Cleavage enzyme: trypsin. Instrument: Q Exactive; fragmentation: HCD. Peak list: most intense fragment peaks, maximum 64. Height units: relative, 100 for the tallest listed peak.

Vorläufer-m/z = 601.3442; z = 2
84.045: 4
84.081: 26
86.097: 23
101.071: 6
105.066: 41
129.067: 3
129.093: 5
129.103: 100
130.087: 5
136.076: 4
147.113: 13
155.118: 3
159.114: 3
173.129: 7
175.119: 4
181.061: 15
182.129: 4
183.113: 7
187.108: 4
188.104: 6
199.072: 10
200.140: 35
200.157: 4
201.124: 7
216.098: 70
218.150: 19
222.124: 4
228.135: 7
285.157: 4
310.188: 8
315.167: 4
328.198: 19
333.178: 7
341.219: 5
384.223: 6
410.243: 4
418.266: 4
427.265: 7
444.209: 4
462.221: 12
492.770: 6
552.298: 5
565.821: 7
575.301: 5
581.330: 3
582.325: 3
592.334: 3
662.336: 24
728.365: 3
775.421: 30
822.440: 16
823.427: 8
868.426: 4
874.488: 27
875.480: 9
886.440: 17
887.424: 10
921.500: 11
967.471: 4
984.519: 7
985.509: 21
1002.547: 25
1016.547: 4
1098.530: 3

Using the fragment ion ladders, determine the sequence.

A neutral mass of 1200.674 Da follows from the precursor at m/z 601.3442 with charge 2+.

y ladder (C-terminus first), start = water + proton (19.018):
y1 147.113: +128.095 = K
y2 218.150: +71.037 = A
y3 333.178: +115.028 = D
y4 462.221: +129.043 = E
y5 575.301: +113.080 = L/I
y6 662.336: +87.035 = S
y7 775.421: +113.085 = L/I
y8 874.488: +99.067 = V
y9 1002.547: +128.059 = Q
Remaining mass between the last y ion and MH+: 199.13 = a gap consistent with A + K

b series | from N-terminus | start H+ (1.007):
b2 200.140: +199.133 = a gap consistent with A + K
b3 328.198: +128.058 = Q
b4 427.265: +99.067 = V

Result: (199.133 Da)QVLSLEDAK, incomplete where a mass is shown. Read L as L or I.

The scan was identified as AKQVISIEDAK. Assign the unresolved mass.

Gap 199.133 -> AK (199.132)
The whole peptide comes to 1200.671 Da, against 1200.674 measured.

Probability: 99%
Peak annotations:
84.045: imm E-H2O
84.081: imm K-NH3
86.097: imm L/I
101.071: imm Q
129.103: y1-H2O
130.087: y1-NH3
147.113: y1
182.129: b2-H2O
183.113: b2-NH3
200.140: b2
201.124: y2-NH3
218.150: y2
228.135: internal QV
310.188: b3-H2O
315.167: y3-H2O
328.198: b3
333.178: y3
341.219: internal QVI
410.243: b4-NH3
427.265: b4
444.209: y4-H2O
462.221: y4
492.770: b9^2
565.821: y10^2
575.301: y5
592.334: p-H2O^2
662.336: y6
775.421: y7
874.488: y8
985.509: y9-NH3
1002.547: y9
Probably mixed in: SQVGTM[+15.9949]YGTLK, charge 2, m/z 600.80; its peaks: b2 216.098, y4 418.266, y5 581.330, y6 728.365, y8 886.440